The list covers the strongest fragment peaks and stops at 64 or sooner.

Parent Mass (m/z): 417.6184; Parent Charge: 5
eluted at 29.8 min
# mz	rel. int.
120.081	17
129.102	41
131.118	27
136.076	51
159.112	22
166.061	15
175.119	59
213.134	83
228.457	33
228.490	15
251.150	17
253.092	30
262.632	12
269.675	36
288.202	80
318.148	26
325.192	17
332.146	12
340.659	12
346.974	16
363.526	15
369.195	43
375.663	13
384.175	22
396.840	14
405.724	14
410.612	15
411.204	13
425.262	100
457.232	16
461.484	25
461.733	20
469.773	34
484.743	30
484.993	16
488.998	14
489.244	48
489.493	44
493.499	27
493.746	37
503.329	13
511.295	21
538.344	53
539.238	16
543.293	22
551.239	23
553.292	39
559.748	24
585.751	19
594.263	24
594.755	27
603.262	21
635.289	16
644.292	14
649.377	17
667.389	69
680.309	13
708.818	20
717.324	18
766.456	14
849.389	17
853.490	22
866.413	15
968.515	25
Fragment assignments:
ion	m/z
y1+	175.119
y2+	288.202
y3+	425.262
y3++	213.134
y4+	538.344
y4++	269.675
y5+	667.389
y6+	766.456
y7+	853.490
y8+	968.515
y9++	553.292
y9+++	369.195
b10+++	411.204
y5-H2O+	649.377
y5-H2O++	325.192
Sequence: LQEREHSVHDSVELHLR
Certainty: almost certain
Mods: none | Bond coverage: 9 of 16 | Protein match: Sentrin-specific protease 1 (SENP1, Q9P0U3) | Location: 375-391 | Residues whose order the peaks leave open: L1-V8

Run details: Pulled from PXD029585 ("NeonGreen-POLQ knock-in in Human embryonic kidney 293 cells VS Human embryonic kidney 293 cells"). Species of origin: Homo sapiens. Peptides were produced with trypsin as the protease. Acquisition: HCD on Orbitrap Exploris 480.